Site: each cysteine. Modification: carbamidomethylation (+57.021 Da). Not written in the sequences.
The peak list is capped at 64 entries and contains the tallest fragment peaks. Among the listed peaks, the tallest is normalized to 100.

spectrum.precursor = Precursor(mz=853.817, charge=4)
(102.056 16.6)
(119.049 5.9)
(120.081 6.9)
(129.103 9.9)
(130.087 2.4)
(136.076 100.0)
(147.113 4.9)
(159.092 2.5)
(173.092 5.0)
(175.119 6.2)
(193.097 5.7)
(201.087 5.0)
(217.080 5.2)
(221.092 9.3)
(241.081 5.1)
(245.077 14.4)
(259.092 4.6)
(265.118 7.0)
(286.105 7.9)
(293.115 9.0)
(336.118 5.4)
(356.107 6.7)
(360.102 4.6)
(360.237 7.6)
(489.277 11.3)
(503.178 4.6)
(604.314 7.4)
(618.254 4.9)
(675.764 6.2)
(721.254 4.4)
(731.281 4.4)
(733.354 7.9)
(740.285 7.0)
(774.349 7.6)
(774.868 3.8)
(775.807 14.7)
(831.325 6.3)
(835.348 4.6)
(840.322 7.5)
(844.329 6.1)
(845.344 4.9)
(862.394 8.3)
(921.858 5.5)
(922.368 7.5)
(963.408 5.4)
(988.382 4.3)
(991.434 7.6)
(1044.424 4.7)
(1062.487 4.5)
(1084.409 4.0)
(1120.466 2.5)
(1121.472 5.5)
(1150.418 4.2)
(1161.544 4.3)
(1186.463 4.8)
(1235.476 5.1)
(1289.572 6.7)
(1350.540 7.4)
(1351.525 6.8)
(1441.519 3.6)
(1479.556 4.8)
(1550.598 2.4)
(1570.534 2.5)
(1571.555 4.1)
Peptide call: YGDTSYHDEEEDEYEAEDDEEEEDEGRK - 99%
Formula: C138H190N34O68 | Monoisotopic mass: 3411.2455 Da | Intensity explained: 73% | Bonds covered: 17 of 27 | Protein match: Zinc finger protein 330 (ZNF330, Q9Y3S2) | Position in protein: 262-289 | Species: Homo sapiens | Residues the ladder does not order: Y1-G2, T4-D12, G26-R27
Fragment annotation: 147.113 (y1) | 360.237 (y3) | 489.277 (y4) | 604.314 (y5) | 733.354 (y6) | 862.394 (y7) | 991.434 (y8) | 1120.466 (y9) | 618.254 (y10 2+) | 1350.540 (y11) | 675.764 (y11 2+) | 1479.556 (y12) | 740.285 (y12 2+) | 1550.598 (y13) | 775.807 (y13 2+) | 840.322 (y14 2+) | 921.858 (y15 2+) | 221.092 (b2) | 336.118 (b3) | 1441.519 (b12) | 721.254 (b12 2+) | 1570.534 (b13) | 129.103 (y1-H2O) | 130.087 (y1-NH3) | 731.281 (y12-H2O 2+) | 831.325 (y14-H2O 2+) | 193.097 (a2) | 173.092 (int EA-CO) | 201.087 (int EA) | 217.080 (int DT) | 241.081 (int EE-H2O) | 245.077 (int DE) | 259.092 (int EE) | 265.118 (int EY-CO) | 293.115 (int EY) | 360.102 (int EDD) | 102.056 (Imm-E) | 136.076 (Imm-Y) | 922.368 (y15 2+ M+1)

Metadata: Species: Homo sapiens. Conditions of this sample: material: kidney tissue; method: LC-MS/MS, Q Exactive HF. The protease here was trypsin. Fragment ions were generated by HCD.